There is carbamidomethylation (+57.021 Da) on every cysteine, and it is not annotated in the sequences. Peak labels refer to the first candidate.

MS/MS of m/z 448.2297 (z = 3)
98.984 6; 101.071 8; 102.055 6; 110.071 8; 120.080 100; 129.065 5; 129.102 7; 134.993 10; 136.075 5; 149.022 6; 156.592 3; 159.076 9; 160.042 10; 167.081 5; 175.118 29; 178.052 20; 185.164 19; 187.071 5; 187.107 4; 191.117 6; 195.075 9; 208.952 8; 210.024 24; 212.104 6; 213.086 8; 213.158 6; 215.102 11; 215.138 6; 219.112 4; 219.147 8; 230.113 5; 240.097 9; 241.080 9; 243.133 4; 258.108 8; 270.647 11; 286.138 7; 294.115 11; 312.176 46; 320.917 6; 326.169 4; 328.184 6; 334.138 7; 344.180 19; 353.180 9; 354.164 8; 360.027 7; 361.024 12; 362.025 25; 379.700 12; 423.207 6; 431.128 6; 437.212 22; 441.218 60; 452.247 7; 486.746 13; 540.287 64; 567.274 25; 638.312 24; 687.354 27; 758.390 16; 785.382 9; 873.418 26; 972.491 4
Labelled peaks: a1+ (101.07) | imm(E) (102.06) | imm(H) (110.07) | imm(F) (120.08) | y2++ (156.59) | int. DA-CO (159.08) | y1+ (175.12) | int. LV-CO (185.16) | int. DA (187.07) | int. VD-CO (187.11) | int. AF-CO (191.12) | int. LV (213.16) | int. VD (215.10) | int. EL-CO (215.14) | int. AF (219.11) | a2+ (230.11) | b2-H2O+ (240.10) | b2-NH3+ (241.08) | int. EL (243.13) | b2+ (258.11) | y4++ (270.65) | int. VDA (286.14) | y2+ (312.18) | int. LVD (328.18) | int. DAF (334.14) | y5++ (344.18) | b3-H2O+ (353.18) | b3-NH3+ (354.16) | y6++ (379.70) | y3-H2O+ (423.21) | y7++ (437.21) | y3+ (441.22) | b4-H2O+ (452.25) | y8++ (486.75) | y4+ (540.29) | b5-H2O+ (567.27) | b6-H2O+ (638.31) | y5+ (687.35) | y6+ (758.39) | b7-H2O+ (785.38) | y7+ (873.42) | y8+ (972.49)
Top hit: QELVDAFVEHR
Match probability: 0.99
Runners-up: none
Molecular formula: C59H91N17O19
Monoisotopic mass: 1341.6677 Da
Matched intensity: 77%
Bond coverage: 9 of 10
Residues whose order the peaks leave open: Q1-E2

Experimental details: The study covers Homo sapiens and Mus musculus. The peptides result from digestion with trypsin. For these measurements the instrument was Q Exactive.